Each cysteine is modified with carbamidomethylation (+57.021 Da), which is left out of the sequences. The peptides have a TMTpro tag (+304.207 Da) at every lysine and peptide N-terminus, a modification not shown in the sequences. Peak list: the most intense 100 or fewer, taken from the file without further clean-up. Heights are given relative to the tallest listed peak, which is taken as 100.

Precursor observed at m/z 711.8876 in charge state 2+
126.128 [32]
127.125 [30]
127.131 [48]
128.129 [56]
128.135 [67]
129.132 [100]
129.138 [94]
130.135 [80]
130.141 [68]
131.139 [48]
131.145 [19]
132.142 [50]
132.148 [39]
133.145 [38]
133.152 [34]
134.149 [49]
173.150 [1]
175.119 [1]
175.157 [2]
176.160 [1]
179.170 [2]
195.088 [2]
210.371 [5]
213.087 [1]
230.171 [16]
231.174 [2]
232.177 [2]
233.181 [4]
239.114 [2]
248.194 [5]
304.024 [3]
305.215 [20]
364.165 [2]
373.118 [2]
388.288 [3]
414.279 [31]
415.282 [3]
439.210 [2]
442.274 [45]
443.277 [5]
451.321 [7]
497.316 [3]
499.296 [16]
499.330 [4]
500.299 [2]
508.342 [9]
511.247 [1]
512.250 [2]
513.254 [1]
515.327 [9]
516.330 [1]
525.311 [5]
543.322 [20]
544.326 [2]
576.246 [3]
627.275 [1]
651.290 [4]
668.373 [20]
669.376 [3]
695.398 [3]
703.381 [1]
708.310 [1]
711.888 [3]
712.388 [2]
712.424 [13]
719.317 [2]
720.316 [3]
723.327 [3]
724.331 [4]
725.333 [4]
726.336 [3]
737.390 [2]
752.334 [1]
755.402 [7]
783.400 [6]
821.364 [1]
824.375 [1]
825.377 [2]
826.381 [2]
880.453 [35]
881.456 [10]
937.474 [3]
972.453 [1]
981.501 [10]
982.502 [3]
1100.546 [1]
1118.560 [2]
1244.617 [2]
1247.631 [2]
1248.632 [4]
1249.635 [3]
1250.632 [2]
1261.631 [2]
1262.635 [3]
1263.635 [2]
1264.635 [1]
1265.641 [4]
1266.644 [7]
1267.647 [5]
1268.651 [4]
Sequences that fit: {"HTPDCGK": "confident"}
Modifications: only the fixed ones
Termini: one end was not made by the enzyme
Order not fixed by the main ion series: none
Peak identities: 126.128 -> reporter ion; 127.125 -> reporter ion; 127.131 -> reporter ion; 128.129 -> reporter ion; 128.135 -> reporter ion; 129.132 -> reporter ion; 129.138 -> reporter ion; 130.135 -> reporter ion; 130.141 -> reporter ion; 131.139 -> reporter ion; 131.145 -> reporter ion; 132.142 -> reporter ion; 132.148 -> reporter ion; 133.145 -> reporter ion; 133.152 -> reporter ion; 134.149 -> reporter ion; 213.087 -> internal PD; 305.215 -> intact tag; 373.118 -> internal PDC; 414.279 -> a1; 415.282 -> a1+i; 442.274 -> b1; 443.277 -> b1+i; 451.321 -> y1; 508.342 -> y2; 515.327 -> a2; 516.330 -> a2+i; 525.311 -> b2-H2O; 543.322 -> b2; 544.326 -> b2+i; 668.373 -> y3; 669.376 -> y3+i; 711.888 -> precursor(2+); 712.388 -> precursor(2+)+i; 737.390 -> b4-H2O; 755.402 -> b4; 783.400 -> y4; 880.453 -> y5; 881.456 -> y5+i; 972.453 -> b6; 981.501 -> y6; 982.502 -> y6+i

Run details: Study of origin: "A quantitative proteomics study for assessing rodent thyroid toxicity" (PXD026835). The origin of the sample is Rattus norvegicus. The protease used was trypsin. Run on Q Exactive HF, fragmented with HCD.